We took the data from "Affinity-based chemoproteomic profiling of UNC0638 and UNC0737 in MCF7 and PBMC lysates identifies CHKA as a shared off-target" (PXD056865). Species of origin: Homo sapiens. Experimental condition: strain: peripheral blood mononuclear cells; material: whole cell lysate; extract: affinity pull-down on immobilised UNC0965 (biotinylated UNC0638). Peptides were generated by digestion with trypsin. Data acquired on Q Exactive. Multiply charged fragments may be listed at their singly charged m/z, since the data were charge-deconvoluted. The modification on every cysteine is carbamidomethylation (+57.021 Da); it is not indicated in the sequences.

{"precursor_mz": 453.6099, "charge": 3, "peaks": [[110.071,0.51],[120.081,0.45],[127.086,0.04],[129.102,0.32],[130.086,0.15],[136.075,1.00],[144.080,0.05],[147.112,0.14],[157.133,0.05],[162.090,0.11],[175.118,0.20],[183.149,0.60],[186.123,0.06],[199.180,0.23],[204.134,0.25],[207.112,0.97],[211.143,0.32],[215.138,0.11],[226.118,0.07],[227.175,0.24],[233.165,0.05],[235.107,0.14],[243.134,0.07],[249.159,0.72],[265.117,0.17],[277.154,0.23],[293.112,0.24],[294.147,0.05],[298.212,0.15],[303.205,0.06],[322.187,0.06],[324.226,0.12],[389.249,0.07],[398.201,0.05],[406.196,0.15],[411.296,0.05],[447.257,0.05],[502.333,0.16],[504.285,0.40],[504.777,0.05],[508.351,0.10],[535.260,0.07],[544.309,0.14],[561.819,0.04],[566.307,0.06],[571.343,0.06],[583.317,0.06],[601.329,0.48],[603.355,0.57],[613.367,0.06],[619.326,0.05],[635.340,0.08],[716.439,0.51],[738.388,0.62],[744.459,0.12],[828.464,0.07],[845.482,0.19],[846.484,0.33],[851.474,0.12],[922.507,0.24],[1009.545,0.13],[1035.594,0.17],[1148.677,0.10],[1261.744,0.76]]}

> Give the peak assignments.
y1+ +K 147.112
y2+ +G 204.134
y3+ +V 303.205
y5+ +SG 447.257
y6+ +P 544.309
y7+ +G 601.329
y8+ +H 738.388
y9+ +L 851.474
y10+ +A 922.507
y11+ +L 1035.594
y12+ +L 1148.677
b2+ +PL 211.143
b3+ +L 324.226
b5+ +LA 508.351
y1-H2O+ 129.102
y1-NH3+ 130.086
y2-H2O+ 186.123
y7-H2O+ 583.317
a2+ 183.149
int LLA 298.212
int ALH 322.187
int PSGVG 398.201
int LLLA 411.296
H immonium 110.071

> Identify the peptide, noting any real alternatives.
PLLLALHGPSGVGK, secure, 99%

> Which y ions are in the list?
y1, y2, y3, y5, y6, y7, y8, y9, y10, y11 and y12.

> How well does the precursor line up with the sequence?
From the calculated m/z, 453.6100, an error of -0.2 ppm follows.